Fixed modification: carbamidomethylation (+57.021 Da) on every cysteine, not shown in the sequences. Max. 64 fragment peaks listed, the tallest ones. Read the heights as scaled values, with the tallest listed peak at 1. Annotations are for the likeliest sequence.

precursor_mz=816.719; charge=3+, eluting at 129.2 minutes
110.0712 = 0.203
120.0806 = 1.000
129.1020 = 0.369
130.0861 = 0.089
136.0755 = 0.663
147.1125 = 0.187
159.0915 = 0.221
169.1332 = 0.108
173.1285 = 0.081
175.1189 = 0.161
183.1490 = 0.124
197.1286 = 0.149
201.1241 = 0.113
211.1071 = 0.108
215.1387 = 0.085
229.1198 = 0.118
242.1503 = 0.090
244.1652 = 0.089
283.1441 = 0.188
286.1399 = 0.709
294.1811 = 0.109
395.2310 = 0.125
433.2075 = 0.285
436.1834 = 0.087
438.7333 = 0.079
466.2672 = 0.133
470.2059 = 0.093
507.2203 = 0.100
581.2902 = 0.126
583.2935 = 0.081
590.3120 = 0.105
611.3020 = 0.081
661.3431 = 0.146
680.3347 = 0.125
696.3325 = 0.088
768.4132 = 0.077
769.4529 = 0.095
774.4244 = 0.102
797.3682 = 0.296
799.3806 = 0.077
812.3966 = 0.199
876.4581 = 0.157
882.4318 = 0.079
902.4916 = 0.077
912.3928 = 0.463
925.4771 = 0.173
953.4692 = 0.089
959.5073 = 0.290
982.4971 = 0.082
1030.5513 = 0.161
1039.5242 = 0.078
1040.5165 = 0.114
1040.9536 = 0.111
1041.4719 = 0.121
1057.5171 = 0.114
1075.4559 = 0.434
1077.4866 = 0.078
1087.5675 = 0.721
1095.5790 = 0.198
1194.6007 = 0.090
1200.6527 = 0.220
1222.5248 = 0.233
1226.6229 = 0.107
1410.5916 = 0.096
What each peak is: imm F at 120.0806, y1-H2O at 129.1020, y1-NH3 at 130.0861, imm Y at 136.0755, y1 at 147.1125, imm W at 159.0915, internal DL-CO at 201.1241, internal DL at 229.1198, y2 at 294.1811, y3 at 395.2310, y4 at 466.2672, y5 at 581.2902, y7 at 797.3682, b7 at 812.3966, y8 at 912.3928, b8 at 925.4771, y9 at 1075.4559, b10 at 1095.5790, y10 at 1222.5248, b11 at 1226.6229, y12 at 1410.5916
Suggested sequence: WKGPDDLLLGMFYDTDDATFK
Probability: 0.99
Formula: C113H162N24O35S; Matched intensity: 46%; Cleavages seen: 13 of 20; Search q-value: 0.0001; Observed mass: 2447.135 Da; Order taken from the database: W1-L7, T15-D16

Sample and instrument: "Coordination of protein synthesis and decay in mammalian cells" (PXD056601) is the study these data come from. Organism: Mus musculus. Protein cleavage by trypsin. Instrument: Orbitrap Exploris 480, HCD.